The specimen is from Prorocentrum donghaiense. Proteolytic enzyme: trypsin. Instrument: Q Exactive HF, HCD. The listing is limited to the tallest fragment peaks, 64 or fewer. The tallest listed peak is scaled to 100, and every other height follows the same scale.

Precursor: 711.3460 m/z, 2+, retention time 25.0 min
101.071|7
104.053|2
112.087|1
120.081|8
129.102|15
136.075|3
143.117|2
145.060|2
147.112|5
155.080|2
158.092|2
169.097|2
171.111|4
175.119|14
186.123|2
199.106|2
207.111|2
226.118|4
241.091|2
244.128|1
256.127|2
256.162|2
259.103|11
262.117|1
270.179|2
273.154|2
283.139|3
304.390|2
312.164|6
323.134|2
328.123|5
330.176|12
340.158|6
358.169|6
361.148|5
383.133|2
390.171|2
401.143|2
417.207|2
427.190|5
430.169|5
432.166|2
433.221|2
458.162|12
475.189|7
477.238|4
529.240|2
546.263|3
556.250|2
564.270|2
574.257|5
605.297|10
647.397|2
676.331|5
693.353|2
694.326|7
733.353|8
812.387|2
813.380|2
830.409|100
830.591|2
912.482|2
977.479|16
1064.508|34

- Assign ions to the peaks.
  112.087 → imm R-NH3
120.081 → imm F
145.060 → b2
155.080 → int(PG)
158.092 → y1-NH3
175.119 → y1
226.118 → int(PGA)
241.091 → b4-H2O
244.128 → int(GVS)
259.103 → b4
283.139 → int(PGAG)
330.176 → a5
340.158 → b5-H2O
358.169 → b5
427.190 → b6-H2O
477.238 → y5
574.257 → b7-H2O
605.297 → y7
676.331 → y8
733.353 → y9
812.387 → y10-H2O
813.380 → y10-NH3
830.409 → y10
977.479 → y11
1064.508 → y12

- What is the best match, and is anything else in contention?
  1. GSGGVSFPGAGAGSASR | 90%

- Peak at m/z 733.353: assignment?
  Assignment for m/z 733.353: y9, i.e. the last 9 residues (GAGAGSASR), charge 1+.

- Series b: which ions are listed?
  b2, b4 and b5.

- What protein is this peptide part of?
  PPM-type phosphatase domain-containing protein (PCOR1329_LOCUS61750, A0ABN9VXA7, Prorocentrum cordatum), residues 200 to 216.